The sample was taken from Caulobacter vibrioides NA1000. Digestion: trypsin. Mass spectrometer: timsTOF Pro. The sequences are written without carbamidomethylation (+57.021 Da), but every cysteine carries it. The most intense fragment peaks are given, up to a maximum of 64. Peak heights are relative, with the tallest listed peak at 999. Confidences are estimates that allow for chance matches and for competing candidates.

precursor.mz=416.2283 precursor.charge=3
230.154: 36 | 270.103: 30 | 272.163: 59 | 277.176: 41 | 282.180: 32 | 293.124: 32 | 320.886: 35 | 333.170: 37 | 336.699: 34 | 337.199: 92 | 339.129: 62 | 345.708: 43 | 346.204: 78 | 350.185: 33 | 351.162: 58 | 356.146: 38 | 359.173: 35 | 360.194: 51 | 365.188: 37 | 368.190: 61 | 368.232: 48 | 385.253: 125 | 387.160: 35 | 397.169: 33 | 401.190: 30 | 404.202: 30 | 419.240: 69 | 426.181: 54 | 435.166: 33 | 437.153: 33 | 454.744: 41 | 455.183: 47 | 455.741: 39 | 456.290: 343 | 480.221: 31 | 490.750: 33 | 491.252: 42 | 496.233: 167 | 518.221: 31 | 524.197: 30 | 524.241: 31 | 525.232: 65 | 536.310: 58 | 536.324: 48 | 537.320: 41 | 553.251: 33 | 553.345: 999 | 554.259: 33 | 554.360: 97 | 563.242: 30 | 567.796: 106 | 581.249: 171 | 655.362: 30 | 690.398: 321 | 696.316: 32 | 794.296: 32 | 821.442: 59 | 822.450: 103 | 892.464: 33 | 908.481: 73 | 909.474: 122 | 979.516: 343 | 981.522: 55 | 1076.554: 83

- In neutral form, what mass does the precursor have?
  The expression (m/z − 1.00728) × 3 evaluates to 1245.663 Da.

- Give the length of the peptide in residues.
  It contains 12 residues.

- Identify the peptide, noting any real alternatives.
  LGPASMHPALPR
Estimated probability: 0.98

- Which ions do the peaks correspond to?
  277.176,y5 2+
282.180,internal PAL
337.199,y6-NH3 2+
345.708,y6 2+
368.232,y3-NH3
385.253,y3
419.240,internal HPAL
454.744,y8 2+
456.290,y4
536.324,y5-NH3
553.345,y5
690.398,y6
821.442,y7
908.481,y8
979.516,y9
1076.554,y10

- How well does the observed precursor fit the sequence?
  From the calculated m/z, 416.2290, an error of -1.7 ppm follows.